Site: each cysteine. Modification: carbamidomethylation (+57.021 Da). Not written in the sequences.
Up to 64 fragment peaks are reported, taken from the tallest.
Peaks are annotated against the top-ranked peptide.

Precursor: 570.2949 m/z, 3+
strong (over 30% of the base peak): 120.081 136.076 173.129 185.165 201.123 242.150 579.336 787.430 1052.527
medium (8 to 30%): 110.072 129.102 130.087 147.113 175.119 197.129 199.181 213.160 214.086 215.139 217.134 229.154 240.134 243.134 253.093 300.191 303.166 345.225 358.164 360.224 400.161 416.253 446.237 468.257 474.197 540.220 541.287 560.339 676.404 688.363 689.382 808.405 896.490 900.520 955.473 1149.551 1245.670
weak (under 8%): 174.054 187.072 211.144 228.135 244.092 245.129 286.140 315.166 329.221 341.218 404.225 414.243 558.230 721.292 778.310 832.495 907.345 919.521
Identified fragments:
m/z 110.072: H immonium
m/z 120.081: F immonium
m/z 173.129: a2
m/z 175.119: y1
m/z 185.165: internal-VL-CO
m/z 201.123: b2
m/z 213.160: internal-VL
m/z 215.139: internal-LE-CO
m/z 217.134: internal-PF-CO
m/z 243.134: internal-LE
m/z 245.129: internal-PF
m/z 300.191: b3
m/z 345.225: y3
m/z 358.164: internal-LED
m/z 474.197: internal-DPFN
m/z 579.336: y5
m/z 808.405: y7
m/z 955.473: y8
m/z 1052.527: y9
m/z 1149.551: y10-H2O
Possible sequences: {"TVVLEDPFNDPHGLR": "confident, 99%"}
Formula: C76H117N21O24 | Calculated mass: 1707.8580 Da | Precursor error: +2.8 ppm | Bond coverage: 8 of 14 | Neutral mass: 1707.863 Da | Termini: one end was not made by the enzyme | Order not shown by the fragments: T1-V2, L4-D6, N9-D10, P11-H12, G13-L14

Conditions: The study covers Spodoptera frugiperda and Trichoplusia ni. Sample conditions: strain: Sf21; material: cells; extract: tryptic peptides, high pH reversed-phase prefractionated; method: MaxQuant Andromeda peak list, HCD FTMS. Enzyme used for proteolysis: trypsin. Fragments with a clear isotope pattern were recalculated as singly charged ions.